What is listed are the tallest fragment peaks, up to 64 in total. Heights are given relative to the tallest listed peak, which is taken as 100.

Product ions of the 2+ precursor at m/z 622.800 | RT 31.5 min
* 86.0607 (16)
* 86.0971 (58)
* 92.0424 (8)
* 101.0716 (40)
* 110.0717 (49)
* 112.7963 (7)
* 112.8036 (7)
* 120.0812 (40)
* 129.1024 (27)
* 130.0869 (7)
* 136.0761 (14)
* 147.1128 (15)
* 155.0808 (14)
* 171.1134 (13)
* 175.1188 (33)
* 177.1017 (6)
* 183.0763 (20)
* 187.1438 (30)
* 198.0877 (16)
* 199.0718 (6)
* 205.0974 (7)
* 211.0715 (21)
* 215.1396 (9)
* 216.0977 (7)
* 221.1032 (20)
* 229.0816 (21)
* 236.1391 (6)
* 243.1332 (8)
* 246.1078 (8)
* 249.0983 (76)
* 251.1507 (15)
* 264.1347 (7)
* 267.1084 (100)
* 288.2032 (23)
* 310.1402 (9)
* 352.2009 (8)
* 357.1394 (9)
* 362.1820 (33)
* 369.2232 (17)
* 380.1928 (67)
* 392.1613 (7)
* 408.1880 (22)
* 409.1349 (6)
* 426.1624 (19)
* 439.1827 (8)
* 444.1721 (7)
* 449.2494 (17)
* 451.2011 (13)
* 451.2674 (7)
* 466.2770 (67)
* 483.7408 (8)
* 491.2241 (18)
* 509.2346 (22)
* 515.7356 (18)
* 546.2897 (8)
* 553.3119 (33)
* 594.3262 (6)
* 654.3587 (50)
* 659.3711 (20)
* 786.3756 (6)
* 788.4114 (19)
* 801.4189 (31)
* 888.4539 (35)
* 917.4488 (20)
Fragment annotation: 466.2770 -> y4, 654.3587 -> y6, 101.0716 -> imm(Q), 120.0812 -> imm(F), 888.4539 -> y8, 175.1188 -> y1, 553.3119 -> y5, 801.4189 -> y7, 229.0816 -> b2, 211.0715 -> b2-H2O, 426.1624 -> b4-H2O, 449.2494 -> y4-NH3, 369.2232 -> y3, 86.0607 -> a1, 357.1394 -> b3, 352.2009 -> y3-NH3, 444.1721 -> b4
Peptide call: (ac)-ADQSFTSPPPR
How sure: probable, 85%
Modified residues: acetylation on the N-terminus
Bonds covered: 8 of 10
Neutral mass: 1243.585 Da
Order not shown by the fragments: A1-D2

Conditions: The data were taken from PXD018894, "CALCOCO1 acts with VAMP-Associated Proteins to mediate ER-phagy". The sample was obtained from Homo sapiens. Sample details: strain: Flp-In T-REx HEK293; material: cell lysate; genotype: stable expression of EGFP-CALCOCO1; treatment: bait: EGFP-CALCOCO1; extract: GFP immunoprecipitate. The sample was digested using trypsin. Fragmentation by HCD; spectra measured on Q Exactive.